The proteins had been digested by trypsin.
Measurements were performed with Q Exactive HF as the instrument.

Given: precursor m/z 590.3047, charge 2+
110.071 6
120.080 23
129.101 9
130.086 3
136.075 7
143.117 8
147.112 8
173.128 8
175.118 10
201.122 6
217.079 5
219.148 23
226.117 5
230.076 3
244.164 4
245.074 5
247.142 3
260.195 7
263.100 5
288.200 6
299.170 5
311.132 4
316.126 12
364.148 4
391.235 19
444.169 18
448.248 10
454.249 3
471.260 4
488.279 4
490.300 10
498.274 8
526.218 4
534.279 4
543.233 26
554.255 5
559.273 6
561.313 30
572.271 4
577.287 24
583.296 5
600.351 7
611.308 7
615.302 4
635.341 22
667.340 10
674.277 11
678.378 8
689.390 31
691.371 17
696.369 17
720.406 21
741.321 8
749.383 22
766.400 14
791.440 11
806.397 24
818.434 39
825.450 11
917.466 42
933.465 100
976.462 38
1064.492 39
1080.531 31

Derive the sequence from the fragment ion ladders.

With a charge of 2+, the precursor at m/z 590.3047 amounts to 1178.595 Da as a neutral molecule.

y ladder, starting at 19.018 for water plus a proton, read from the C-terminus:
y1 147.112: +128.094 = K
y2 260.195: +113.083 = L/I
y3 391.235: +131.040 = M
y4 490.300: +99.065 = V
y6 689.390: +199.090 = tentatively A + Q, order unknown
y7 818.434: +129.044 = E
y8 933.465: +115.031 = D
y9 1080.531: +147.066 = F
MH+ exceeds the last y ion by 99.07, corresponding to V

From these steps alone: VFDE(199.090 Da)VMLK. L stands for leucine or isoleucine, which have the same mass.

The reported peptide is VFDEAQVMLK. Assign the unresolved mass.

- AQ: calculated 199.096, observed 199.090
Whole peptide: calculated 1178.601 Da, measured 1178.595.

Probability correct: 0.99
Peaks accounted for: 147.112: y1, 260.195: y2, 391.235: y3, 490.300: y4, 689.390: y6, 818.434: y7, 933.465: y8, 1080.531: y9, 247.142: b2, 129.101: y1-H2O, 130.086: y1-NH3, 219.148: a2, 299.170: internal AQV, 444.169: internal DEAQ, 120.080: imm F